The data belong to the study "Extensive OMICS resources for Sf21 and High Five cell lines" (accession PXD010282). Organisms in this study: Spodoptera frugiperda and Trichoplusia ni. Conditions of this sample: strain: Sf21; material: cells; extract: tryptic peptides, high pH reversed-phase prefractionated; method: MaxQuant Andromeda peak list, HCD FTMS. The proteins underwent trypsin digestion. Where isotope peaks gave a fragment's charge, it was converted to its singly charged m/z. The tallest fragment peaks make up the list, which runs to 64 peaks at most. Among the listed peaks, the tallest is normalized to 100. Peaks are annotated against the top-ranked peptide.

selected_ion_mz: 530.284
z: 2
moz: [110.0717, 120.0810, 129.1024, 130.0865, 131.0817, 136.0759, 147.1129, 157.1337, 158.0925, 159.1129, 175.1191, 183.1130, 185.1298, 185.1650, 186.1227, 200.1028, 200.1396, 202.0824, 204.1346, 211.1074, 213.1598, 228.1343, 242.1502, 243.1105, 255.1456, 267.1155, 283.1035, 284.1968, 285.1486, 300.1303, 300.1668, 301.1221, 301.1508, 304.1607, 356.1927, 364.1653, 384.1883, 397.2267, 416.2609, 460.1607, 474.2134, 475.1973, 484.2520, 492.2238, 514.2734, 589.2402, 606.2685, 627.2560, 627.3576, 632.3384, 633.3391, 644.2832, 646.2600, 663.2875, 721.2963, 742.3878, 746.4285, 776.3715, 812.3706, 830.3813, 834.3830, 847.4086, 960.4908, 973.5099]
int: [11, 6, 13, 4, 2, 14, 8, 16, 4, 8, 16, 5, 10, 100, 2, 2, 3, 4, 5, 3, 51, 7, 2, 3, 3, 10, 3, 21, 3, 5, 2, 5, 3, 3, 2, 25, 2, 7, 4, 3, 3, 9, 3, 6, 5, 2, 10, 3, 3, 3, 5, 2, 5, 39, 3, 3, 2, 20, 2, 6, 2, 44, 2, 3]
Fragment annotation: 147.1129 = y1 | 204.1346 = y2 | 364.1653 = y3 | 492.2238 = y4 | 606.2685 = y5 | 663.2875 = y6 | 776.3715 = y7 | 847.4086 = y8 | 960.4908 = y9 | 213.1598 = b2 | 284.1968 = b3 | 129.1024 = y1-H2O | 130.0865 = y1-NH3 | 186.1227 = y2-H2O | 474.2134 = y4-H2O | 475.1973 = y4-NH3 | 589.2402 = y5-NH3 | 646.2600 = y6-NH3 | 830.3813 = y8-NH3 | 185.1650 = a2 | 157.1337 = internal IA-CO | 185.1298 = internal IA | 242.1502 = internal ALG | 243.1105 = internal NQ | 300.1303 = internal GNQ | 356.1927 = internal ALGN | 460.1607 = internal GNQC(+57.02)
Best hit: VIALGNQC(+57.02)GK
Confidence in the match: 99%
Molecular formula: C44H78N14O14S | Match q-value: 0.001